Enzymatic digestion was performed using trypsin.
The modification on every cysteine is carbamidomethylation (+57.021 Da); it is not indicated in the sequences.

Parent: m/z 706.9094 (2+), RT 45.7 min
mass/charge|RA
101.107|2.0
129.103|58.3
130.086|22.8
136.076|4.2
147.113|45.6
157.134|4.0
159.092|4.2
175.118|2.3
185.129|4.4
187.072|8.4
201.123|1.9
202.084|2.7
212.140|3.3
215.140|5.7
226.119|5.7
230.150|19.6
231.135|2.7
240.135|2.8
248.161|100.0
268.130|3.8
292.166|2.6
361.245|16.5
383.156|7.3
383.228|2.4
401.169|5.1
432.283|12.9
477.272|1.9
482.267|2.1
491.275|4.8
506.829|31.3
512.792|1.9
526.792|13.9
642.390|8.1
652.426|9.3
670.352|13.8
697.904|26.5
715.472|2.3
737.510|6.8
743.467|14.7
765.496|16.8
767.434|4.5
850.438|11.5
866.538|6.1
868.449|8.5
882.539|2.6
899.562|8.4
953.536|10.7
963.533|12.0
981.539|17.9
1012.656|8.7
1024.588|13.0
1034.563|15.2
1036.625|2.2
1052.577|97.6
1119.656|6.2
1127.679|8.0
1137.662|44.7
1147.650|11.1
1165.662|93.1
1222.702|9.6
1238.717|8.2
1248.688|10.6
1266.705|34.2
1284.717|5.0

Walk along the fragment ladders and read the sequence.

The precursor m/z of 706.9094 at charge 2+ translates to a neutral mass of 1411.804 Da.

y series from the C-terminal end, starting value H2O + H+ (19.018):
y1 147.113: +128.095 = K
y2 248.161: +101.048 = T
y3 361.245: +113.084 = L/I
y4 432.283: +71.038 = A
y 743.467: +311.184 = residues left unassigned
y 899.562: +156.095 = R
y 1012.656: +113.094 = L/I
y 1127.679: +115.023 = D
Last y ion to MH+: 285.13 = a gap, perhaps E + R, or V + W

Stepping through the b ions from the N-terminus, beginning from a proton (1.007):
b 187.072: +186.065 = a gap, perhaps W, or A + D, or E + G
b 401.169: +214.097 = a gap, perhaps D + V
b 670.352: +269.183 = a gap, perhaps L/I + R
b 868.449: +198.097 = a gap, perhaps P + T
b 981.539: +113.090 = L/I
b 1052.577: +71.038 = A
b 1165.662: +113.085 = L/I
b 1266.705: +101.043 = T
Last b ion to MH+ minus water: 128.10 = K

From b 187.072, y 1127.679 and the neutral mass: 99.07 = V

What the steps support is [186.065 Da]VDLR[198.097 Da]LALTK; they leave the rest open. L = Leu or Ile.

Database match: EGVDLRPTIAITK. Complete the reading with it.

Gap 186.065 -> EG (186.064)
Gap 198.097 -> PT (198.100)
Total: 1411.803 Da calculated, 1411.804 Da from the precursor.

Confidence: 99%
What each peak is: 101.11 = immonium K, 129.10 = y_1-H2O, 130.09 = y_1-NH3, 147.11 = y_1, 157.13 = internal IA-CO, 185.13 = internal IA, 187.07 = b_2, 215.14 = internal TI, 230.15 = y_2-H2O, 231.14 = y_2-NH3, 248.16 = y_2, 268.13 = b_3-H2O, 361.25 = y_3, 383.16 = b_4-H2O, 383.23 = internal PTIA, 401.17 = b_4, 432.28 = y_4, 482.27 = b_9-H2O 2+, 491.28 = b_9 2+, 506.83 = y_9 2+, 526.79 = b_10 2+, 642.39 = y_12 2+, 670.35 = b_6, 697.90 = parent-H2O 2+, 743.47 = y_7, 850.44 = b_8-H2O, 868.45 = b_8, 882.54 = y_8-NH3, 899.56 = y_8, 963.53 = b_9-H2O, 981.54 = b_9, 1012.66 = y_9, 1034.56 = b_10-H2O, 1052.58 = b_10, 1127.68 = y_10, 1137.66 = a_11, 1147.65 = b_11-H2O, 1165.66 = b_11, 1238.72 = a_12, 1248.69 = b_12-H2O, 1266.71 = b_12